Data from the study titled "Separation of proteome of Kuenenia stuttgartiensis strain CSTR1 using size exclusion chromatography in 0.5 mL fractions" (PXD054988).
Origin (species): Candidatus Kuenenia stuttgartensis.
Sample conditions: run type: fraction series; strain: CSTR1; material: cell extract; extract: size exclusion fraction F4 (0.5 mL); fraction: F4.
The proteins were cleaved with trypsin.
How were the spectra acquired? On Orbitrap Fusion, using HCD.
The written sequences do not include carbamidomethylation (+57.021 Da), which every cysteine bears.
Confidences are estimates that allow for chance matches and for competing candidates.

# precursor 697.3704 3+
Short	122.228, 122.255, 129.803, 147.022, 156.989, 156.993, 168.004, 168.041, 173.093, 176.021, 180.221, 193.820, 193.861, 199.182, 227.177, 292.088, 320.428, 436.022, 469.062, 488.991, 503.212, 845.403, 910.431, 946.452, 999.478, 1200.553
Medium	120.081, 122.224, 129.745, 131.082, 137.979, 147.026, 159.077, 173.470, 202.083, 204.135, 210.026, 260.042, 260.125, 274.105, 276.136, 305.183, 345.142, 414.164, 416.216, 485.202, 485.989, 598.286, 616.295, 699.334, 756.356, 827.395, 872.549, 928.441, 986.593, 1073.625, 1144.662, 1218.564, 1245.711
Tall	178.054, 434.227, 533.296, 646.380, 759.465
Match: SATGDALTGATASNIILVETGK
Probability: 99%
Molecular formula: C88H152N24O34 | Precursor error: -0.4 ppm | Bonds covered: 15 of 21 | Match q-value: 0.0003 | Source protein: S-layer protein (KsCSTR_09970, A0A6G7GLF5) | Location: 263-284 | Observed mass: 2089.089 Da
Explained peaks: [(131.082, "a(2)"), (159.077, "b(2)"), (173.093, "int AT"), (199.182, "int II-CO"), (202.083, "int SN"), (204.135, "y(2)"), (227.177, "int II"), (260.125, "b(3)"), (274.105, "int TGD"), (305.183, "y(3)"), (345.142, "int ATGD"), (414.164, "b(5)-H2O"), (416.216, "y(4)-H2O"), (434.227, "y(4)"), (485.202, "b(6)-H2O"), (503.212, "b(6)"), (533.296, "y(5)"), (598.286, "b(7)-H2O"), (616.295, "b(7)"), (646.380, "y(6)"), (699.334, "b(8)-H2O"), (756.356, "b(9)-H2O"), (759.465, "y(7)"), (827.395, "b(10)-H2O"), (845.403, "b(10)"), (872.549, "y(8)"), (928.441, "b(11)-H2O"), (946.452, "b(11)"), (986.593, "y(9)"), (999.478, "b(12)-H2O"), (1073.625, "y(10)"), (1144.662, "y(11)"), (1200.553, "b(14)-H2O"), (1218.564, "b(14)"), (1245.711, "y(12)")]